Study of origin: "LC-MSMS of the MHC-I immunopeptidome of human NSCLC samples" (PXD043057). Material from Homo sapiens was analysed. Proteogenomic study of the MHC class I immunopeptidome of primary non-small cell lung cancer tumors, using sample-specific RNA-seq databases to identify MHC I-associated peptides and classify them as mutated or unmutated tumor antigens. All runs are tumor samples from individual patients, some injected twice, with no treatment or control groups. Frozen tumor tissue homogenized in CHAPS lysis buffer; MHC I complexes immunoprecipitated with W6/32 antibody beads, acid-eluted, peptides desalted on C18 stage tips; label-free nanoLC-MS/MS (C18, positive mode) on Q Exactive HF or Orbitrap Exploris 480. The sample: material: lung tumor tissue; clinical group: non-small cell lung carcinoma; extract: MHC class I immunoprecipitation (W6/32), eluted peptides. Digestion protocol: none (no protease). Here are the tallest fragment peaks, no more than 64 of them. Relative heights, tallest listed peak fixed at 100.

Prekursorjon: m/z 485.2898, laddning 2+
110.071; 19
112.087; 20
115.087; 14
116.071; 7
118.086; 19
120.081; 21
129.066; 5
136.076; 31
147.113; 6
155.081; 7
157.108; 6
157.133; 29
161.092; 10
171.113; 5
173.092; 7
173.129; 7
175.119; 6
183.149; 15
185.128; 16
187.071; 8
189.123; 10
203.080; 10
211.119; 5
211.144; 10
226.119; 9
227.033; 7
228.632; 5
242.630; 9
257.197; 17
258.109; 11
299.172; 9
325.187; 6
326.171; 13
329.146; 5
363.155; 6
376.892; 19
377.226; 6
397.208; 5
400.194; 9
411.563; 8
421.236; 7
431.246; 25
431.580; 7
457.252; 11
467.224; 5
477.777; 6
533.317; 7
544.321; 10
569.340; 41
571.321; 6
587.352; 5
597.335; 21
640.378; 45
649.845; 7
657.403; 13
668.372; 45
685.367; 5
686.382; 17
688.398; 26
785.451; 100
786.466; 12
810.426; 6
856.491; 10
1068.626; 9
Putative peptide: LAPTRELAV
Assignment confidence: high
Alternative assignments: LAPTREIAV (very low)
Leucine and isoleucine cannot be told apart here.
Modifications: none
Theoretical neutral mass: 968.5655 Da
Share of listed intensity explained: 47%
Order not shown by the fragments: none
Ions assigned for the leading candidate: 112.087 imm R-NH3, 118.086 y1, 157.133 a2, 171.113 y2-H2O, 185.128 b2, 189.123 y2, 431.246 y4, 569.340 y5-H2O, 587.352 y5, 597.335 int. PTREL, 640.378 a6, 668.372 b6, 688.398 y6, 785.451 y7, 856.491 y8